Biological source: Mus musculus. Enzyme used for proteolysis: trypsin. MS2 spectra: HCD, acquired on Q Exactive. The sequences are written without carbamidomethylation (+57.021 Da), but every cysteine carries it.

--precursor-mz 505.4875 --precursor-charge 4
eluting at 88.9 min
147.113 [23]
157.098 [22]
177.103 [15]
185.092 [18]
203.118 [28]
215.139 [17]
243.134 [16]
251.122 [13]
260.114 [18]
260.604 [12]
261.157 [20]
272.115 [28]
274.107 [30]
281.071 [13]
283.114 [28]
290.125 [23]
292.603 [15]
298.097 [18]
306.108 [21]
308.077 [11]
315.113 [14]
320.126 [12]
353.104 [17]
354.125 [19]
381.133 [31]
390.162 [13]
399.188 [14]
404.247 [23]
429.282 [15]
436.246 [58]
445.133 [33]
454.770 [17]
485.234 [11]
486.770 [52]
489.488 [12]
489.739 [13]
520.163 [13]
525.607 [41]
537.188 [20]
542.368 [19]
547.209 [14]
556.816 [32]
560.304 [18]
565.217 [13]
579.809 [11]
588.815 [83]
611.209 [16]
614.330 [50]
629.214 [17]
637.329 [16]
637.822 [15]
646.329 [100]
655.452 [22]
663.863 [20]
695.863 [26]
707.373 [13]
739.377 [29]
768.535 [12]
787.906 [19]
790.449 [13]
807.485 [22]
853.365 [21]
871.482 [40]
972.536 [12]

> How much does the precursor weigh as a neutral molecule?
Neutral mass = 4 × (m/z − 1.00728) = 2017.921 Da.

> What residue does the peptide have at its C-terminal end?
The residue is lysine (K).

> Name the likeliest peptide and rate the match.
M[Oxidation]CHPSVDGFTPRLPM[Oxidation]NK (0.99)

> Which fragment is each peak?
147.113 y1, 157.098 int. PS-28, 185.092 int. PS, 261.157 y2, 298.097 int. CH, 306.108 b5-18(2+), 308.077 b2, 315.113 b5(2+), 320.126 int. DGF, 381.133 b3-64, 399.188 int. PSVD, 404.247 y7-64(2+), 436.246 y7(2+), 445.133 b3, 454.770 y8-64(2+), 486.770 y8(2+), 489.488 prec-64(4+), 489.739 prec-64(4+) 13C, 525.607 y14(3+), 556.816 y10-64(2+), 560.304 y9(2+), 565.217 b5-64, 579.809 y10-18(2+), 588.815 y10(2+), 611.209 b5-18, 614.330 y11-64(2+), 629.214 b5, 637.329 y11-18(2+), 646.329 y11(2+), 663.863 y12-64(2+), 695.863 y12(2+), 739.377 y13(2+), 787.906 y14(2+), 807.485 y7-64, 871.482 y7, 972.536 y8

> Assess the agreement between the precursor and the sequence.
The error is +1.8 ppm, given a calculated m/z of 505.4866.

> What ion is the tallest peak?
m/z 646.329 is assigned as y11(2+), that is, the last 11 residues (DGFTPRLPMNK), charge 2+.